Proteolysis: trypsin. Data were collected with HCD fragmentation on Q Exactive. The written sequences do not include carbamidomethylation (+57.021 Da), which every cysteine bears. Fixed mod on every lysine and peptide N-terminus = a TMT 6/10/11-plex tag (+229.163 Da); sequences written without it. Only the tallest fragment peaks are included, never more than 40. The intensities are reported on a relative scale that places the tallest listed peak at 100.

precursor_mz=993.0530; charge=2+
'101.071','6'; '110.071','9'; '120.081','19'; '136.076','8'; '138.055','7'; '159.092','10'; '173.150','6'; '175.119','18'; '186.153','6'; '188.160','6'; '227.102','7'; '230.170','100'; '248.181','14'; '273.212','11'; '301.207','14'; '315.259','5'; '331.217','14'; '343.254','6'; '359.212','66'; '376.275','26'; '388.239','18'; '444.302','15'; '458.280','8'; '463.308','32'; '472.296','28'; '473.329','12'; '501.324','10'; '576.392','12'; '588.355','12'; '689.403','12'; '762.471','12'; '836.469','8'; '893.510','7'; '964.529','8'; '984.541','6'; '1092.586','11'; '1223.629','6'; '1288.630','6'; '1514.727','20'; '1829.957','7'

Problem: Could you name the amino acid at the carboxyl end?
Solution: That is lysine (K).

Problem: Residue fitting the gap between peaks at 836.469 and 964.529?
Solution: The interval measures 128.060 and matches glutamine (Q), residue mass 128.059.

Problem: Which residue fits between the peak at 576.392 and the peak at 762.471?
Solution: Measured gap 186.079 versus residue mass 186.079: a match to tryptophan (W).

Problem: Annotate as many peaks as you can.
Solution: imm Q 101.071, imm F 120.081, imm W 159.092, tag ion 230.170, a1 273.212, b1 301.207, y1 376.275, b2 388.239, y2 463.308, a3 473.329, b3 501.324, y3 576.392, b4 588.355, b5 689.403, y4 762.471, b6 836.469, y5 893.510, b7 964.529, prec-NH3++ 984.541, b8 1092.586, b9 1223.629

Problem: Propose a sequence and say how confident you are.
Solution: ASLSTFQQMWISK
P(correct): 99%

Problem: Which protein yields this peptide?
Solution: Actin, alpha, cardiac muscle 2 (ACTC1, A0A669CSE3), residues 470 to 482; number of other genes with the same peptide: 10.

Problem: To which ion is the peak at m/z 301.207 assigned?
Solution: The ion b1 accounts for m/z 301.207: the first residue (A), charge 1+.

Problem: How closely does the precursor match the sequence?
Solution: The theoretical m/z is 993.0502, which gives an error of +2.9 ppm.